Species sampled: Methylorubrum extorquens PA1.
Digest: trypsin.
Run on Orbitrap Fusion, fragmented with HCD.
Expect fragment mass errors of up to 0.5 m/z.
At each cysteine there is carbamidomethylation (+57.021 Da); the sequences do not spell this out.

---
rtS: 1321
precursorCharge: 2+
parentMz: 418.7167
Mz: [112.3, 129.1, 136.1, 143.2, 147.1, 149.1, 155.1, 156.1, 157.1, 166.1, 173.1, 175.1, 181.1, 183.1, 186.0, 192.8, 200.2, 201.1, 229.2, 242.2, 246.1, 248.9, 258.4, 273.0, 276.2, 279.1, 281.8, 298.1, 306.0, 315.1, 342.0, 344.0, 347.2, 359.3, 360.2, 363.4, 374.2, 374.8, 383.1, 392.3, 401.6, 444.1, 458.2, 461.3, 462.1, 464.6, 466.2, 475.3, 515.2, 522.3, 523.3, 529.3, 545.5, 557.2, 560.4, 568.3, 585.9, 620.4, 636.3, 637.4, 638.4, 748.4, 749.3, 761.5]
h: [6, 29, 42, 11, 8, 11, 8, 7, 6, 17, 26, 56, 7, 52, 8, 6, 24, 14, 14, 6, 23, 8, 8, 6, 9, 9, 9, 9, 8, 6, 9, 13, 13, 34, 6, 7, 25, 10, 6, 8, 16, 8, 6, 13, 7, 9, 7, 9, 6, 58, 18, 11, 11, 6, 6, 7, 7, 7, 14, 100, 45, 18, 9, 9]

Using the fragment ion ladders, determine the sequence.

The precursor at m/z 418.7167 with charge 2+ has a neutral mass of 835.419 Da.

Starting from water plus a proton (19.018), the y series reads from the C-terminus:
y1 175.1: +156.1 = R
y2 246.1: +71.0 = A
y3 359.3: +113.2 = L/I
y4 522.3: +163.0 = Y
y5 637.4: +115.1 = D
Beyond the last y ion, up to the whole peptide (MH+): 199.0 = a mass that would fit A + K/Q

The b ladder begins at 1.007 (a proton) and is read from the N-terminus:
b2 200.2: +199.2 = a mass that would fit A + K/Q
b3 315.1: +114.9 = D

These steps get as far as (199.2 Da)DYLAR, leaving the gaps open. Leu and Ile weigh the same, so both are written L.

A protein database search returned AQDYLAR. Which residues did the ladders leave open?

- AQ: calculated 199.096, observed 199.2
The peptide's calculated mass is 835.419 Da.

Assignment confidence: 99%
Explained peaks:
136.1 → immonium Y
175.1 → y1
183.1 → b2-17
200.2 → b2
229.2 → y2-17
246.1 → y2
298.1 → b3-17
315.1 → b3
359.3 → y3
360.2 → y3 M+1
461.3 → b4-17
522.3 → y4
523.3 → y4 M+1
620.4 → y5-17
637.4 → y5
638.4 → y5 M+1
748.4 → y6-17
749.3 → y6-17 M+1